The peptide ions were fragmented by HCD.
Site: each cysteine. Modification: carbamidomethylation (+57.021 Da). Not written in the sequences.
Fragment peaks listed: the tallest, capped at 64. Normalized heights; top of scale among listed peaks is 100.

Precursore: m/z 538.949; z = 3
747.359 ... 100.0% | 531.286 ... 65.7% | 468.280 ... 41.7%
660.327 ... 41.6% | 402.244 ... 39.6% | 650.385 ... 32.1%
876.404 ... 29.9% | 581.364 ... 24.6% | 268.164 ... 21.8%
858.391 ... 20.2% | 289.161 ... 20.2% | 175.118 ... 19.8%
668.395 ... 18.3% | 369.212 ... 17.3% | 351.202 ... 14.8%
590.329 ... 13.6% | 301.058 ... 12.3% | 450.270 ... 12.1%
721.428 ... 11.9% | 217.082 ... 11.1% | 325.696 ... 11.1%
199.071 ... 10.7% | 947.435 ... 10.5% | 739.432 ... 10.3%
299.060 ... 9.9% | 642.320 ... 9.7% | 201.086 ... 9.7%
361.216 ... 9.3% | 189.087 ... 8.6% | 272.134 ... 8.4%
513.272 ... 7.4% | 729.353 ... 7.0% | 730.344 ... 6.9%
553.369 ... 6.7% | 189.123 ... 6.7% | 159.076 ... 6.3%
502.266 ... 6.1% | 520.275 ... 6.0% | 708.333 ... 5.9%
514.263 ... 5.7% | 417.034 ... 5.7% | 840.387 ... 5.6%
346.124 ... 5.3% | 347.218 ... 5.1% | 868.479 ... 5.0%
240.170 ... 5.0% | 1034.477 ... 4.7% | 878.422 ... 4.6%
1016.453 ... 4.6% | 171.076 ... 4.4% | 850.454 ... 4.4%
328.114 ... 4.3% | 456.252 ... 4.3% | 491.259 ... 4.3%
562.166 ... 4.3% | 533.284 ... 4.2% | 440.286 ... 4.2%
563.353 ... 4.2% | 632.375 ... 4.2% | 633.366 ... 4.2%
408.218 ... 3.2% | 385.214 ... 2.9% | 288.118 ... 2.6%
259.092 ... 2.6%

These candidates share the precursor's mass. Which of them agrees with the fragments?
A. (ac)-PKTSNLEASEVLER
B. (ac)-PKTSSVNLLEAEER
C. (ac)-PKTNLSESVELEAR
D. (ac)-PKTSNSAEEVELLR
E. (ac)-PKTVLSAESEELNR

E

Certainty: highly likely, 95%
Explained peaks:
int(SA) 159.076
y1+ 175.118
int(ES-CO) 189.087
int(ES-H2O) 199.071
int(AE) 201.086
int(ES) 217.082
a2+ 240.170
int(EE) 259.092
b2+ 268.164
y2-NH3+ 272.134
int(SAE) 288.118
y2+ 289.161
b6-H2O++ 325.696
int(ESE-H2O) 328.114
int(ESE) 346.124
b3-H2O+ 351.202
b7-H2O++ 361.216
b3+ 369.212
y3-NH3+ 385.214
y3+ 402.244
a4+ 440.286
b4-H2O+ 450.270
b4+ 468.280
y4-H2O+ 513.272
y4-NH3+ 514.263
y4+ 531.286
a5+ 553.369
b5-H2O+ 563.353
b5+ 581.364
y5-H2O+ 642.320
b6-H2O+ 650.385
y5+ 660.327
b6+ 668.395
b7-H2O+ 721.428
y6-H2O+ 729.353
b7+ 739.432
y6+ 747.359
y7-H2O+ 858.391
b8+ 868.479
y7+ 876.404
y8+ 947.435
y9-H2O+ 1016.453
y9+ 1034.477